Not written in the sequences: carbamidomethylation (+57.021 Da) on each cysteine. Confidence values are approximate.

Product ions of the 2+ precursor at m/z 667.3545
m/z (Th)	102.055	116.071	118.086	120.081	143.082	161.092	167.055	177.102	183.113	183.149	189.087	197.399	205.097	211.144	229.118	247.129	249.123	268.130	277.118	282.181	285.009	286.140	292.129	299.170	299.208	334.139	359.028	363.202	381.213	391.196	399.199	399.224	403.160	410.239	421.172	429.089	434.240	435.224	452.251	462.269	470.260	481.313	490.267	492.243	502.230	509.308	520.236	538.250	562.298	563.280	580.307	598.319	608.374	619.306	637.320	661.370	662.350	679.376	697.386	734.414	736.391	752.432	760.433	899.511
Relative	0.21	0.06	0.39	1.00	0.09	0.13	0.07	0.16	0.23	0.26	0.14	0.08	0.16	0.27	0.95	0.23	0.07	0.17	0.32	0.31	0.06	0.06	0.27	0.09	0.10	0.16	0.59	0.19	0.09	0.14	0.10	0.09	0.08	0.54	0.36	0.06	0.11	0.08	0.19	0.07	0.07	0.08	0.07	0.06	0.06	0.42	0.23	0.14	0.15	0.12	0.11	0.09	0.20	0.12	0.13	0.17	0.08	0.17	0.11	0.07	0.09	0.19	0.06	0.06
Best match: STPLAQVVSGFEV (very strong, 99%)
Calculated monoisotopic mass: 1332.6925 Da; Bonds covered: 9 of 12; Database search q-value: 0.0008; Cleavage: one end was not made by the enzyme; Order not fixed by the main ion series: S1-T2, S9-F11
Annotation: 102.055: imm E, 118.086: y1, 120.081: imm F, 161.092: a2, 189.087: b2, 229.118: y2-H2O, 247.129: y2, 268.130: b3-H2O, 282.181: internal PLA, 286.140: b3, 292.129: internal SGF, 299.170: internal AQV, 334.139: internal GFE, 381.213: b4-H2O, 391.196: internal VSGF, 399.224: b4, 410.239: internal PLAQ, 421.172: internal SGFE, 452.251: b5-H2O, 470.260: b5, 509.308: internal PLAQV, 520.236: y5-H2O, 538.250: y5, 580.307: b6-H2O, 598.319: b6, 608.374: internal PLAQVV, 619.306: y6-H2O, 637.320: y6, 679.376: b7-H2O, 697.386: b7, 736.391: y7

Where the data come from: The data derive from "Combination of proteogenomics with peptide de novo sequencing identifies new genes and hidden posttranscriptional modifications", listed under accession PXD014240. Material from Sordaria macrospora was analysed. Protease for the digest: trypsin.